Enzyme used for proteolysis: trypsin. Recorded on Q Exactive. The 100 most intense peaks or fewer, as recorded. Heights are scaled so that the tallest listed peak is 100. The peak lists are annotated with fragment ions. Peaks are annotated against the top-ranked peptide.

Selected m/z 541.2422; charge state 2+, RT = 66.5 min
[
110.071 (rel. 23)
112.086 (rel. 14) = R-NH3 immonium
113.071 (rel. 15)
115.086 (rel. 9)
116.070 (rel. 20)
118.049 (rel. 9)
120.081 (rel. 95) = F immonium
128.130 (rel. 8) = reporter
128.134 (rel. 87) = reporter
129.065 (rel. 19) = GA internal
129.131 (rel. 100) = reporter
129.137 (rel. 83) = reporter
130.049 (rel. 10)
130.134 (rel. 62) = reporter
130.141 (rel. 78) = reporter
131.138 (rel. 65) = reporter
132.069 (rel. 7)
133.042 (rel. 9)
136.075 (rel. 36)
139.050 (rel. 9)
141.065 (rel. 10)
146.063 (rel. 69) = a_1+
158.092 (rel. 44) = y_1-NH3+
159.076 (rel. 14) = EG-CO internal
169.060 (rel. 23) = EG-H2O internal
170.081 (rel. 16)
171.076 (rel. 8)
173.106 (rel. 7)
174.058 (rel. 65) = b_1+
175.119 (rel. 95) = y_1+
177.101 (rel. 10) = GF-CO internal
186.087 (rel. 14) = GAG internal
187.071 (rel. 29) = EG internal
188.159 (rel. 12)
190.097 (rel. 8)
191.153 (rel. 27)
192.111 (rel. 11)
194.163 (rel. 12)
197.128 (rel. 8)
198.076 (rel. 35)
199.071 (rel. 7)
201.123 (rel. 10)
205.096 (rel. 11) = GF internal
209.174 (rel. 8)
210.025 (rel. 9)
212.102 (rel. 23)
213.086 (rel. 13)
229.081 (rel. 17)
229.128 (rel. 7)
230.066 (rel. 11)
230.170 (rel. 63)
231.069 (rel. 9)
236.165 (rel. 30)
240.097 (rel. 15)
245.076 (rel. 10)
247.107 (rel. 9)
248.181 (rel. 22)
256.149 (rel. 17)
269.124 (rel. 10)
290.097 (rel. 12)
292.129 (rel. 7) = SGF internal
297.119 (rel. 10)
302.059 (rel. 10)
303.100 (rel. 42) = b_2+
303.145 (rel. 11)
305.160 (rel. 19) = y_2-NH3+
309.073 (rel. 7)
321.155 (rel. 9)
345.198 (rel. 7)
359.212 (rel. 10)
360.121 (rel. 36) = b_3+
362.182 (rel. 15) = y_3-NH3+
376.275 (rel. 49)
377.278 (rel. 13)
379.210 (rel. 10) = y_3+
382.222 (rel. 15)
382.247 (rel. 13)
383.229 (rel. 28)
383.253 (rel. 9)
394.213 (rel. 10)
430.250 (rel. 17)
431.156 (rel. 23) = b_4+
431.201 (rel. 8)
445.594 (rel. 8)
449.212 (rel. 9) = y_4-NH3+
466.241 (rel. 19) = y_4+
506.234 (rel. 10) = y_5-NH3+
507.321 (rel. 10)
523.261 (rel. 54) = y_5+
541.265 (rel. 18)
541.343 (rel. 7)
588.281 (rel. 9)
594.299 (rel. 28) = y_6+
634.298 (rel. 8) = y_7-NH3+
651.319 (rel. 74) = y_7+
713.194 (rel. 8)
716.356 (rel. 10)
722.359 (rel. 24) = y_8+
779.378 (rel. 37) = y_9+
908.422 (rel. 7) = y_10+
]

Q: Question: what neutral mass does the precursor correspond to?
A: M = (m/z − 1.00728) × 2 = 1080.470 Da.

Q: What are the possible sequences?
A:
* [+42.0106]-MEGAGAGSGFR [confident, 99%]

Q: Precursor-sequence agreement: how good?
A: Since the calculated m/z is 541.2402, the error works out to +3.7 ppm.

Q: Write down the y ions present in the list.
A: y1, y3, y4, y5, y6, y7, y8, y9 and y10.

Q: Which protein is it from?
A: Centromere protein X (CENPX, A8MT69), residues 1 to 11.

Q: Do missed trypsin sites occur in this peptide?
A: No missed cleavages.